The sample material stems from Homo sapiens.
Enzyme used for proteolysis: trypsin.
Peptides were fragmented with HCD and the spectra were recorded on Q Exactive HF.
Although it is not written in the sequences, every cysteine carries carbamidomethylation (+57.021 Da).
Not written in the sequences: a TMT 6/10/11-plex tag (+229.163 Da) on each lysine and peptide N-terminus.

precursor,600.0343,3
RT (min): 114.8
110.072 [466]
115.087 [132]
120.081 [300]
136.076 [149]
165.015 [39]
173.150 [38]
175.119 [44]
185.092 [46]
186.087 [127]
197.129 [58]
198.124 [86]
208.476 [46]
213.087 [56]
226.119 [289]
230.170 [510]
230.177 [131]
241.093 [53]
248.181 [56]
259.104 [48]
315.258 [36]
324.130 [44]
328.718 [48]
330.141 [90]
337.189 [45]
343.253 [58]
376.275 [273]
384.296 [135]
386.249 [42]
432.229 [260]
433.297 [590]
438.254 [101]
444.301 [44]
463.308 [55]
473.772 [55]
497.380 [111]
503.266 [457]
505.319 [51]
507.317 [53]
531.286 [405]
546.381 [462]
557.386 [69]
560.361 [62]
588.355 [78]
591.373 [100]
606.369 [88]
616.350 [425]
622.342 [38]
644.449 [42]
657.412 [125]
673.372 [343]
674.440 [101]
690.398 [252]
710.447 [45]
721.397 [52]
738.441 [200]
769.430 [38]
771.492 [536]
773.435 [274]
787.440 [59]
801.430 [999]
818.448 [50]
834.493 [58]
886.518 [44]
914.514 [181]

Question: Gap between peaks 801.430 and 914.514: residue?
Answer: With a residue mass of 113.084, leucine or isoleucine (L/I) matches the gap of 113.084.

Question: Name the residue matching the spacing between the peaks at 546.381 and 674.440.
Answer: gap=128.059; residue=glutamine (Q); residue mass=128.059

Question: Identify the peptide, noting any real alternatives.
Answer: SDALGQILPQLGK, 99%

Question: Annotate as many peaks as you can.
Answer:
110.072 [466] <?>
115.087 [132] <?>
120.081 [300] <?>
136.076 [149] <?>
165.015 [39] <?>
173.150 [38] <?>
175.119 [44] <?>
185.092 [46] <?>
186.087 [127] <int(GQ)>
197.129 [58] <?>
198.124 [86] <int(PQ-CO)>
208.476 [46] <?>
213.087 [56] <?>
226.119 [289] <int(PQ)>
230.170 [510] <whole tag>
230.177 [131] <?>
241.093 [53] <?>
248.181 [56] <?>
259.104 [48] <?>
315.258 [36] <?>
324.130 [44] <?>
328.718 [48] <?>
330.141 [90] <?>
337.189 [45] <?>
343.253 [58] <?>
376.275 [273] <y1+>
384.296 [135] <?>
386.249 [42] <y5++>
432.229 [260] <b2+>
433.297 [590] <y2+>
438.254 [101] <?>
444.301 [44] <?>
463.308 [55] <?>
473.772 [55] <?>
497.380 [111] <?>
503.266 [457] <b3+>
505.319 [51] <?>
507.317 [53] <?>
531.286 [405] <?>
546.381 [462] <y3+>
557.386 [69] <?>
560.361 [62] <?>
588.355 [78] <a4+>
591.373 [100] <?>
606.369 [88] <?>
616.350 [425] <b4+>
622.342 [38] <?>
644.449 [42] <?>
657.412 [125] <y4-NH3+>
673.372 [343] <b5+>
674.440 [101] <y4+>
690.398 [252] <?>
710.447 [45] <?>
721.397 [52] <?>
738.441 [200] <?>
769.430 [38] <?>
771.492 [536] <y5+>
773.435 [274] <a6+>
787.440 [59] <?>
801.430 [999] <b6+>
818.448 [50] <?>
834.493 [58] <?>
886.518 [44] <a7+>
914.514 [181] <b7+>

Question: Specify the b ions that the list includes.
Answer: b2, b3, b4, b5, b6 and b7.